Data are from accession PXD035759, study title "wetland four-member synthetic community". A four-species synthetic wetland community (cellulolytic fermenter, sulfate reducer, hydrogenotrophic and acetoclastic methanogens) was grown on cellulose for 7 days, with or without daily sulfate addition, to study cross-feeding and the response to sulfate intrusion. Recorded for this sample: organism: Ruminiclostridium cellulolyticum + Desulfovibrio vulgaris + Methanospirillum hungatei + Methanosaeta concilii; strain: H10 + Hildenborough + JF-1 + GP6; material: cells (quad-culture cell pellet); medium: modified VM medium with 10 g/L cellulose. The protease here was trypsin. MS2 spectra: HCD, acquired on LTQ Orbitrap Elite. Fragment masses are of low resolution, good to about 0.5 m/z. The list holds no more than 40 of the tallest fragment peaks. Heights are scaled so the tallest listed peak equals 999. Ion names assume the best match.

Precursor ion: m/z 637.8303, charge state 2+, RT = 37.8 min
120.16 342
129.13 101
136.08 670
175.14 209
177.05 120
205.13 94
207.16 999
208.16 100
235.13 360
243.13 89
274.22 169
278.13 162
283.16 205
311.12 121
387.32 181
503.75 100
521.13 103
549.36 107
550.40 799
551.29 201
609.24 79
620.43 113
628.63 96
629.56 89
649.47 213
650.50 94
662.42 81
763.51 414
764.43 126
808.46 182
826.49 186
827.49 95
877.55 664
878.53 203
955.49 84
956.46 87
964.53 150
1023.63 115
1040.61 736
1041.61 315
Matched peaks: 175.14 y1, 274.22 y2, 387.32 y3, 550.40 y4, 649.47 y5, 763.51 y6, 877.55 y7, 1040.61 y8, 521.13 y8++, 235.13 b2, 1023.63 y8-NH3, 609.24 b5-NH3, 207.16 a2, 120.16 Imm-F, 136.08 Imm-Y, 551.29 y4 iso1, 650.50 y5 iso1, 764.43 y6 iso1, 878.53 y7 iso1, 1041.61 y8 iso1
Best candidate: SFYNNVYIVR (secure, 99%)
Modifications: none
Formula: C60H87N15O16
Explained intensity: 75%
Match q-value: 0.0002
Source protein: PpiC-type peptidyl-prolyl cis-trans isomerase (Ccel_0751, B8I7X2)
Protein positions: 155-164
Species: Ruminiclostridium cellulolyticum
Observed mass: 1273.646 Da
Order not fixed by the main ion series: S1-F2